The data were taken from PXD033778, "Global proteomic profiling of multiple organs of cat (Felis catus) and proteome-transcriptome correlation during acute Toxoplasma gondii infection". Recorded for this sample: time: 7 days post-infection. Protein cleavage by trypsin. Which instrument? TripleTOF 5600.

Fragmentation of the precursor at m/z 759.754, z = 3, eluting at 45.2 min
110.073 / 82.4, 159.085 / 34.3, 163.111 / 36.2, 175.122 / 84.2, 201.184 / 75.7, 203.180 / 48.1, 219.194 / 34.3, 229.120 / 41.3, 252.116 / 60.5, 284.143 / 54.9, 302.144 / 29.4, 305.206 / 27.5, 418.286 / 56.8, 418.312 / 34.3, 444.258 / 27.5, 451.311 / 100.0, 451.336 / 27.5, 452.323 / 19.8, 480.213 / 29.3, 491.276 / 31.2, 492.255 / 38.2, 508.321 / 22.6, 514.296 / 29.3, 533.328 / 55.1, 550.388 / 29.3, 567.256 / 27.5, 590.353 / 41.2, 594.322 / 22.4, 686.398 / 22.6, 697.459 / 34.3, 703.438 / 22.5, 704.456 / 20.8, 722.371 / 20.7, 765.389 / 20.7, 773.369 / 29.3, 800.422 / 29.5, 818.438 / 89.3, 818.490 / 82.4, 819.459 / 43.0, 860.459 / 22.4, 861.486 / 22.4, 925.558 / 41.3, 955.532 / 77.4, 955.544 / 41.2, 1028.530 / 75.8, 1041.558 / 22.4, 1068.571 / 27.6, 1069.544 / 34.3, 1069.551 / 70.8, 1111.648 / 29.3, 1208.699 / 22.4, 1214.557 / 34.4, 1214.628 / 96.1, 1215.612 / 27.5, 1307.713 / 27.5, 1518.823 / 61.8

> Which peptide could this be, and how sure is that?
#1 (itraq8)-LDGIDHNPWVEFVK(itraq8) (99%)

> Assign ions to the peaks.
451.311: y1, 110.073: imm H, 955.532: b6, 1069.551: b7, 533.328: b2, 925.558: y5, 590.353: b3, 697.459: y3, 550.388: y2, 1111.648: y6, 703.438: b4, 1208.699: y7

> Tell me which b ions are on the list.
b2, b3, b4, b6 and b7.

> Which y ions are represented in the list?
y1, y2, y3, y5, y6 and y7.